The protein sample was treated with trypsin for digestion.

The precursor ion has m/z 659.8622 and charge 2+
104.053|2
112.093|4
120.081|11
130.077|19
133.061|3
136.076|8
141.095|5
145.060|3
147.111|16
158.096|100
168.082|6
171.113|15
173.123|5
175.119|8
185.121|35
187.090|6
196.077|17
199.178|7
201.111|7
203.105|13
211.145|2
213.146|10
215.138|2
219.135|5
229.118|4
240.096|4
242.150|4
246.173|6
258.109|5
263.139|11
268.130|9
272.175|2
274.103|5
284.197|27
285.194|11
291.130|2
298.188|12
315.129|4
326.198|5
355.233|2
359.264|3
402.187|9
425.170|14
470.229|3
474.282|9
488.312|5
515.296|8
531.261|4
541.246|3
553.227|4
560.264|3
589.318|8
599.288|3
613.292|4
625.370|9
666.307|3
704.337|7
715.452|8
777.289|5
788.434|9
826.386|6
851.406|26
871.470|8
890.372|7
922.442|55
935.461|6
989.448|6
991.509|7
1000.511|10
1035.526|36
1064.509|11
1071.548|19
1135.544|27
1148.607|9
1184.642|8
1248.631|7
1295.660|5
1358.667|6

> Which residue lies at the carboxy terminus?
Arginine (R).

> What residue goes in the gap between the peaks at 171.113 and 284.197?
It works out to 113.084, which fits leucine or isoleucine (L/I) (residue mass 113.084).

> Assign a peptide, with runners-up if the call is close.
VAIIAFDDWIR
Match confidence: 99%

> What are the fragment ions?
120.08 [F immonium] | 171.11 [b2+] | 175.12 [y1+] | 284.20 [b3+] | 474.28 [y3+] | 704.34 [y5+] | 851.41 [y6+] | 922.44 [y7+] | 1035.53 [y8+] | 1148.61 [y9+]

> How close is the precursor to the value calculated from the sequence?
The m/z calculates to 659.8613, so the error is +1.3 ppm.

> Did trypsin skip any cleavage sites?
It has none.

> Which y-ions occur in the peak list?
y1, y3, y5, y6, y7, y8 and y9.